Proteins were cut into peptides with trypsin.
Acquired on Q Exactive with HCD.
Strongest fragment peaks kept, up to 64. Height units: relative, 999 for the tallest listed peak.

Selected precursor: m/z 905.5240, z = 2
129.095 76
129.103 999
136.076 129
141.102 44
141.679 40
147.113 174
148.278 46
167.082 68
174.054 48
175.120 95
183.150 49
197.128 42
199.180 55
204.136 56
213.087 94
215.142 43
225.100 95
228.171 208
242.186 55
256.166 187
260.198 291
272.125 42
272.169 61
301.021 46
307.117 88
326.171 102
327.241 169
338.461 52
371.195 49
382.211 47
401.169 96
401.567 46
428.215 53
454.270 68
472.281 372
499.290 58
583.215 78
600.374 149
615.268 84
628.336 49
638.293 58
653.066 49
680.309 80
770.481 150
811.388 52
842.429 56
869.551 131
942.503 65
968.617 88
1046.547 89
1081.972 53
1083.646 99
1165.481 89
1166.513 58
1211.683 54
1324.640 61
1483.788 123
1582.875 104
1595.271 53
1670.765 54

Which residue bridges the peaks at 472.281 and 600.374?
Gap of 128.093 observed, consistent with residue mass 128.095 for lysine (K).

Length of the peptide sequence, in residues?
It has 17 residues.

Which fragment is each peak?
129.103  y(1)-H2O+
147.113  y(1)+
228.171  b(2)+
242.186  y(2)-H2O+
256.166  int. VVG
260.198  y(2)+
272.125  int. VGD
326.171  int. PDI
327.241  b(3)+
371.195  int. DVVG
401.169  int. VGDE
454.270  y(4)-H2O+
472.281  y(4)+
499.290  b(5)+
600.374  y(5)+
628.336  b(6)+
770.481  y(7)+
842.429  b(8)+
869.551  y(8)+
968.617  y(9)+
1083.646  y(10)+
1582.875  y(15)+

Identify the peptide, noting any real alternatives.
VKVGDEVDVVGIKPDIK
Reliability: very high

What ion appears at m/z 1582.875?
m/z: 1582.875 | Ion: y(15)+ | Description: the last 15 residues (VGDEVDVVGIKPDIK), charge 1+